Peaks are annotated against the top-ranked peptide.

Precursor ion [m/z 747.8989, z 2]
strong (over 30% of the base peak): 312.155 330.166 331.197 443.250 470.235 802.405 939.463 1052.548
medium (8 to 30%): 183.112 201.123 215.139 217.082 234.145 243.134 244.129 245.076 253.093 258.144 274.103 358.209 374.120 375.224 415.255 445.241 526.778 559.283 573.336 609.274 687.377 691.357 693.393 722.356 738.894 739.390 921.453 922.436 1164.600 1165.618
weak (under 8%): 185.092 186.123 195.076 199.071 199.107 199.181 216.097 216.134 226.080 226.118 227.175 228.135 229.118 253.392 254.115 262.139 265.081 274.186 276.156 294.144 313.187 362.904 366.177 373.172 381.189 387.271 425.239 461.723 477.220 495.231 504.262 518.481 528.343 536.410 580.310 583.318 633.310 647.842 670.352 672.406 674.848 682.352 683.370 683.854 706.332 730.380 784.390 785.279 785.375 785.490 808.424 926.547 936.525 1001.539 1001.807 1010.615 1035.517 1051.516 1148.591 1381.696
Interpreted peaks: 183.112: b(2)-H2O, 185.092: internal-PS, 199.071: internal-SE-H2O, 199.181: internal-LI-CO, 201.123: b(2), 215.139: internal-EL-CO, 216.134: y(2)-H2O, 217.082: internal-SE, 227.175: internal-LI, 234.145: y(2), 243.134: internal-EL, 244.129: internal-DK, 253.093: internal-HD, 312.155: b(3)-H2O, 313.187: y(3)-H2O, 330.166: b(3), 331.197: y(3), 366.177: internal-IHD, 381.189: internal-HDK, 415.255: a(4), 425.239: b(4)-H2O, 443.250: b(4), 445.241: y(4), 461.723: y(8)-NH3 2+, 470.235: y(8) 2+, 495.231: internal-HDKN, 526.778: y(9) 2+, 559.283: y(5), 583.318: y(10) 2+, 647.842: y(11) 2+, 670.352: y(6)-NH3, 674.848: b(12) 2+, 682.352: y(12)-H2O 2+, 687.377: y(6), 691.357: y(12) 2+, 693.393: b(6), 738.894: parent-H2O 2+, 739.390: parent-NH3 2+, 784.390: y(7)-H2O, 785.375: y(7)-NH3, 802.405: y(7), 808.424: b(7), 921.453: y(8)-H2O, 922.436: y(8)-NH3, 939.463: y(8), 1035.517: y(9)-NH3, 1052.548: y(9), 1164.600: b(10), 1381.696: y(12)
Peptide: ISELIHDKNNPSK (very strong)
Mods: none; Molecular formula: C64H107N19O22; Calculated mass: 1493.7838 Da; Matched intensity: 73%; Bond coverage: 12 of 12; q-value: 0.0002; Source protein: Adenylylsulfate reductase, alpha subunit (apsA, Q8KE27); Residues: 192-204; Precursor neutral mass: 1493.783 Da; Order not fixed by the main ion series: none

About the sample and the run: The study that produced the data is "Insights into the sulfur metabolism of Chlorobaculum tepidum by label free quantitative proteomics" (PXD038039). The biological material was derived from Chlorobaculum tepidum TLS. Sample conditions: material: whole cell lysate; time: 20 hours post incubation. The proteins underwent trypsin digestion. Precursors were fragmented using HCD.